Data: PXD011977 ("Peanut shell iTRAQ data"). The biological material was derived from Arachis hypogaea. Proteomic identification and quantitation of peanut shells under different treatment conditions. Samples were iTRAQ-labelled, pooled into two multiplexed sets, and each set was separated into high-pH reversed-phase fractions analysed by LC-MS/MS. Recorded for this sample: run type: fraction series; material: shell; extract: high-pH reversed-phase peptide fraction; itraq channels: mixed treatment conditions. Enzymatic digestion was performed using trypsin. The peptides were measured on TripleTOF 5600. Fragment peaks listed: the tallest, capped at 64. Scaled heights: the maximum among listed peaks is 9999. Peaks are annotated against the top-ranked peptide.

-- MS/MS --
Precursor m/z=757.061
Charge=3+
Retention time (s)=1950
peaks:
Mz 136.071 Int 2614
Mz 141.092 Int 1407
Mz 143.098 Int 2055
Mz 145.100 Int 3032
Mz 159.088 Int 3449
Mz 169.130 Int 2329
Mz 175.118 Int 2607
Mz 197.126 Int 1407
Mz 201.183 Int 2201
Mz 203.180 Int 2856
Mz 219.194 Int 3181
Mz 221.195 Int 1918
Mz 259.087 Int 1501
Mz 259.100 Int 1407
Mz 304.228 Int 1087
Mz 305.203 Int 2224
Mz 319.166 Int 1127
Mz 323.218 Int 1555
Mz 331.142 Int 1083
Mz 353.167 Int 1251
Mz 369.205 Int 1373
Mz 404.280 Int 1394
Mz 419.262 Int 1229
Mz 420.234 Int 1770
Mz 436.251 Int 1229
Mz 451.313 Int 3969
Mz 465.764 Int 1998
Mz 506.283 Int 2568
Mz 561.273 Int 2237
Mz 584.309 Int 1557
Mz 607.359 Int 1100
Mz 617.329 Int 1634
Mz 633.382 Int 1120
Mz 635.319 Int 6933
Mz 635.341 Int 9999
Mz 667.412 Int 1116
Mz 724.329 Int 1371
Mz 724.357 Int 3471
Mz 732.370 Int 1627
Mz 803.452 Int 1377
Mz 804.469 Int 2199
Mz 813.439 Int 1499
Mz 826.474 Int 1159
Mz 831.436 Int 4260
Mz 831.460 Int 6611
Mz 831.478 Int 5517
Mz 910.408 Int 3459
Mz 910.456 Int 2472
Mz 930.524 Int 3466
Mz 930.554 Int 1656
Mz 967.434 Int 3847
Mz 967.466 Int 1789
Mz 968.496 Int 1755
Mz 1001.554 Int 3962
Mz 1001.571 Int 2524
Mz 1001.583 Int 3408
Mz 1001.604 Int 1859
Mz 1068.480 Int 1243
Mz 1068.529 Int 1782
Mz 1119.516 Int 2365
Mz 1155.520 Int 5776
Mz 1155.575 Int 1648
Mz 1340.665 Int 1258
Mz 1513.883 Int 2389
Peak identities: {"y1": 175.118, "y3": 319.166, "b1": 419.262, "b2": 506.283, "y5": 561.273, "b3-18": 617.329, "b3": 635.341, "y6": 724.329, "b4": 732.370, "a5": 803.452, "b5-18": 813.439, "b5": 831.460, "y7": 910.408, "b6": 930.524, "y8": 967.434, "b7": 1001.554, "y9": 1068.480, "y10": 1155.520}
Assignment: [+304.2054]-NSEPVVALSTGWYNQGSR
Assignment confidence: secure
Molecular formula: C92[13C]7H153N28[15N]O32
Theoretical neutral mass: 2268.1442 Da
Bond coverage: 15 of 17
Residues whose order the peaks leave open: N14-Q15, G16-S17